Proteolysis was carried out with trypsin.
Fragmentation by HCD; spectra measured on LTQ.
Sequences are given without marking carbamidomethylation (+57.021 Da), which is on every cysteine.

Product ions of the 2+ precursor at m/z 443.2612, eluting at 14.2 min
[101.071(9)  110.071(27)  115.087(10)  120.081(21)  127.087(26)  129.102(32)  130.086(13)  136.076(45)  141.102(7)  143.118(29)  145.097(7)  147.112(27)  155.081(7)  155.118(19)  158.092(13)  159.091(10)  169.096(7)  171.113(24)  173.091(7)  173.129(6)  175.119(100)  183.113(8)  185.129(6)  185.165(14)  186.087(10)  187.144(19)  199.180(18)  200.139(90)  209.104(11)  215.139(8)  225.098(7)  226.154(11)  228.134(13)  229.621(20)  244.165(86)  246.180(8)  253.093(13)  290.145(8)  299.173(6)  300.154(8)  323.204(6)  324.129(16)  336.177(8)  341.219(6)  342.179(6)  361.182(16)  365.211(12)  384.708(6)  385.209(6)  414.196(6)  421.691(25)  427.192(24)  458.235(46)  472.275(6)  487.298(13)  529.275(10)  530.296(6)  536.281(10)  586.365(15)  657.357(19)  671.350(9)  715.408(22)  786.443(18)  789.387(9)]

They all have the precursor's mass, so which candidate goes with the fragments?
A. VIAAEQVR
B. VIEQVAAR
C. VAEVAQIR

The peptide is VAEVAQIR (C).

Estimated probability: 0.98
Assignments: 101.071 is Q immonium; 143.118 is a2; 158.092 is y1-NH3; 171.113 is b2; 175.119 is y1; 299.173 is internal VAQ; 300.154 is b3; 385.209 is y7-NH3²⁺; 487.298 is y4; 586.365 is y5; 715.408 is y6; 786.443 is y7